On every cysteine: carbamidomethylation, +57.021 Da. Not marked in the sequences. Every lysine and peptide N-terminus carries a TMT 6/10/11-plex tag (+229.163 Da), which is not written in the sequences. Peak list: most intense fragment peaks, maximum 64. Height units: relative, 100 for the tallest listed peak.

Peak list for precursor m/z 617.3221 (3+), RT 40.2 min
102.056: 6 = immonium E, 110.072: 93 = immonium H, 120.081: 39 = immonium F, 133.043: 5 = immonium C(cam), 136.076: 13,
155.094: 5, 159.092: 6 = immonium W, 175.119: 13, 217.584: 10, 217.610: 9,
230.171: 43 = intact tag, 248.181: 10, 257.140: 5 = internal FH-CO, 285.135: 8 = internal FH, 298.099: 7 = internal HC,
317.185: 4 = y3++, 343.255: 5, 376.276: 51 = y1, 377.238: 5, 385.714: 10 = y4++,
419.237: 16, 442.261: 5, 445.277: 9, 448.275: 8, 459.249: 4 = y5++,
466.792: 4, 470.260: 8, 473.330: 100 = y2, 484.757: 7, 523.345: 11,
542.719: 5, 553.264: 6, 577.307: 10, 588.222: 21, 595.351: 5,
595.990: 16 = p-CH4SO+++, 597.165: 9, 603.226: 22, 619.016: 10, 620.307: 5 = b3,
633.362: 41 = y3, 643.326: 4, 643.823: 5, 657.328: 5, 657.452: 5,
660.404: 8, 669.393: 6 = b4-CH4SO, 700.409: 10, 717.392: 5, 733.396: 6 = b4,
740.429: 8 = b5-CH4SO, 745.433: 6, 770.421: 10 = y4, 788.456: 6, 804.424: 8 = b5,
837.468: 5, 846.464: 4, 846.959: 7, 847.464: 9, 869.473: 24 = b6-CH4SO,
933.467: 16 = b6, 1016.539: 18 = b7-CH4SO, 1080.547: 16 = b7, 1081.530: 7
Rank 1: M[+15.9949]WGLAEFHCPK
Estimated probability: 0.99
Mods: oxidation on M1 | Chemical formula: C79[13C]8H130N18[15N]2O20S2 | Theoretical neutral mass: 1848.9421 Da | Neutral mass: 1848.944 Da

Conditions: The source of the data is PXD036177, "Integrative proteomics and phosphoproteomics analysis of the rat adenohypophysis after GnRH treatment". The sample is from Rattus norvegicus. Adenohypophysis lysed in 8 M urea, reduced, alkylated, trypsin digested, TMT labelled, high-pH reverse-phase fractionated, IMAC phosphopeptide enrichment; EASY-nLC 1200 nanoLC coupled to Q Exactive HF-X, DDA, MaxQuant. Experimental condition: material: adenohypophysis; multiplexed conditions: negative control and GnRH (gonadorelin) treated. Proteins were digested with trypsin. Note that fragmentation was by HCD.